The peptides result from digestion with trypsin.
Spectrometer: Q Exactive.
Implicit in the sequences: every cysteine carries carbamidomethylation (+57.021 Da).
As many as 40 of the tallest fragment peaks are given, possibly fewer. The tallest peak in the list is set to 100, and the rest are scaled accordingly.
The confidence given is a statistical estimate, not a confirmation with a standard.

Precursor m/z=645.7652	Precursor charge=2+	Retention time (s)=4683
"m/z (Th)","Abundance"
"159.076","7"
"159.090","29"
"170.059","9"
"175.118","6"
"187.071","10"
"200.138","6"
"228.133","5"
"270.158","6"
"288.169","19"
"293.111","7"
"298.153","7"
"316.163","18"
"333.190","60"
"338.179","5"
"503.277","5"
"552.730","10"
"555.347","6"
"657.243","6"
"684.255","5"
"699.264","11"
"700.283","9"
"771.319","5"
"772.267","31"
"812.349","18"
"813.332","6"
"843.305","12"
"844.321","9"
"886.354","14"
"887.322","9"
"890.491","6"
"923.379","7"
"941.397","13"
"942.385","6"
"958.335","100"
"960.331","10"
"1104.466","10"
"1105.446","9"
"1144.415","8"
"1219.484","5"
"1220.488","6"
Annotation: [(333.190, "y(2)"), (699.264, "y(5)"), (812.349, "y(6)"), (941.397, "y(7)"), (1104.466, "y(8)"), (552.730, "y(8)++"), (1219.484, "y(9)"), (187.071, "b(2)"), (843.305, "b(7)"), (958.335, "b(8)"), (1144.415, "b(9)"), (316.163, "y(2)-NH3"), (923.379, "y(7)-H2O"), (159.076, "a(2)"), (200.138, "int. IN-CO"), (228.133, "int. IN"), (293.111, "int. YE"), (159.090, "immonium W"), (1220.488, "y(9) iso1")]
Proposed peptides:
#1 ADYEINDDWK + a sodium ion in place of a proton (+21.982 Da) (site open) [0.90]
Precursor neutral mass: 1289.516 Da